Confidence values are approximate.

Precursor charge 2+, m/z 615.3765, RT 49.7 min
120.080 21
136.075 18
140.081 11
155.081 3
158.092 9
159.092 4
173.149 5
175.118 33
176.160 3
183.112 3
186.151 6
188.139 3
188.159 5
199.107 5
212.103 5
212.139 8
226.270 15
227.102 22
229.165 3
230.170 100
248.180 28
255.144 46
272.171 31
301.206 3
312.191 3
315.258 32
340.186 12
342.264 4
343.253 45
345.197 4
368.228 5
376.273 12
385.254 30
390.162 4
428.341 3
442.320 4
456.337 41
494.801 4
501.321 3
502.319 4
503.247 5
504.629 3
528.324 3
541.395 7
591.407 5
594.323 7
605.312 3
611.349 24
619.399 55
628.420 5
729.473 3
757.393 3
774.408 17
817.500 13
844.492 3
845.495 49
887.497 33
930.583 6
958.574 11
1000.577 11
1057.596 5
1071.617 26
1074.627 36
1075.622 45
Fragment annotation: 175.118 is y1 +R, 272.171 is y2 +P, 385.254 is y3 +I, 611.349 is y5 +PE, 774.408 is y6 +Y, 887.497 is y7 +L, 343.253 is b1 +[TMT6plex]-I, 456.337 is b2 +L, 619.399 is b3 +Y, 845.495 is b5 +PE, 958.574 is b6 +I, 158.092 is y1-NH3, 255.144 is y2-NH3, 368.228 is y3-NH3, 594.323 is y5-NH3, 315.258 is a1, 428.341 is a2, 591.407 is a3, 817.500 is a5, 930.583 is a6, 199.107 is internal PE-CO, 227.102 is internal PE, 340.186 is internal PEI, 390.162 is internal YPE, 503.247 is internal LYPE, 136.075 is Y immonium, 230.170 is whole tag
Likeliest peptide: [TMT6plex]-ILYPEIPR 0.99
Modifications: a TMT 6/10/11-plex tag on the N-terminus; Elemental formula: C56[13C]4H97N12[15N]O14; Theoretical neutral mass: 1228.7382 Da; Error: +0.2 ppm; Cleavages seen: 6 of 7; Protein match: Bifunctional polynucleotide phosphatase/kinase (PNKP, Q96T60); Residues: 194-201; Organism: Homo sapiens; Observed mass: 1228.738 Da; Order not shown by the fragments: P4-E5

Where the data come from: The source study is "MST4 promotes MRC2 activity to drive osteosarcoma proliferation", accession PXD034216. The biological material was derived from Homo sapiens. Protease for the digest: trypsin. Instrument: Orbitrap Fusion; fragmentation: HCD.